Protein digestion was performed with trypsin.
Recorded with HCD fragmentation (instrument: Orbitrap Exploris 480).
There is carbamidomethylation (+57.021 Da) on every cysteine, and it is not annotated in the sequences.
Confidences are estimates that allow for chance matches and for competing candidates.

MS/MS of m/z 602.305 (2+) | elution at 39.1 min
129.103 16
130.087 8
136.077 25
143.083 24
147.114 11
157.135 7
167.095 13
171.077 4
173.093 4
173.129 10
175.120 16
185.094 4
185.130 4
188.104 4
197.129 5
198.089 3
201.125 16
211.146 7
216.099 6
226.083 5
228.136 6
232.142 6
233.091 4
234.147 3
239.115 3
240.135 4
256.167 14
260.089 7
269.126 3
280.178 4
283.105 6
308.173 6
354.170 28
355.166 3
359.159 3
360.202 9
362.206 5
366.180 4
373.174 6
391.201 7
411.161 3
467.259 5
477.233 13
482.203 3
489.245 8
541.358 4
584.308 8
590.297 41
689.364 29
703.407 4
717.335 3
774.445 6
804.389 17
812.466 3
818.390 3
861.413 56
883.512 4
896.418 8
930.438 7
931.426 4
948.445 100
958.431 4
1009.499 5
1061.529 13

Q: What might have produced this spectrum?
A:
1) AALSGDVTEQGR (99%)

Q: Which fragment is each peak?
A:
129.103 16 none
130.087 8 none
136.077 25 none
143.083 24 b2
147.114 11 none
157.135 7 int(AL-CO)
167.095 13 none
171.077 4 none
173.093 4 none
173.129 10 int(LS-CO)
175.120 16 y1
185.094 4 none
185.130 4 int(AL)
188.104 4 none
197.129 5 none
198.089 3 none
201.125 16 int(LS)
211.146 7 none
216.099 6 none
226.083 5 none
228.136 6 none
232.142 6 y2
233.091 4 none
234.147 3 none
239.115 3 none
240.135 4 none
256.167 14 b3
260.089 7 int(SGD)
269.126 3 none
280.178 4 none
283.105 6 none
308.173 6 none
354.170 28 none
355.166 3 none
359.159 3 int(TEQ)
360.202 9 y3
362.206 5 none
366.180 4 none
373.174 6 int(LSGD)
391.201 7 none
411.161 3 none
467.259 5 none
477.233 13 none
482.203 3 none
489.245 8 y4
541.358 4 none
584.308 8 none
590.297 41 y5
689.364 29 y6
703.407 4 none
717.335 3 none
774.445 6 none
804.389 17 y7
812.466 3 none
818.390 3 none
861.413 56 y8
883.512 4 none
896.418 8 none
930.438 7 y9-H2O
931.426 4 y9-NH3
948.445 100 y9
958.431 4 none
1009.499 5 none
1061.529 13 y10

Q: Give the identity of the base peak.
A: The peak at m/z 948.445 belongs to y9, i.e. the last 9 residues (SGDVTEQGR), charge 1+.

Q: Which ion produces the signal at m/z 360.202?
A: m/z 360.202, ion y3, the last 3 residues (QGR), charge 1+.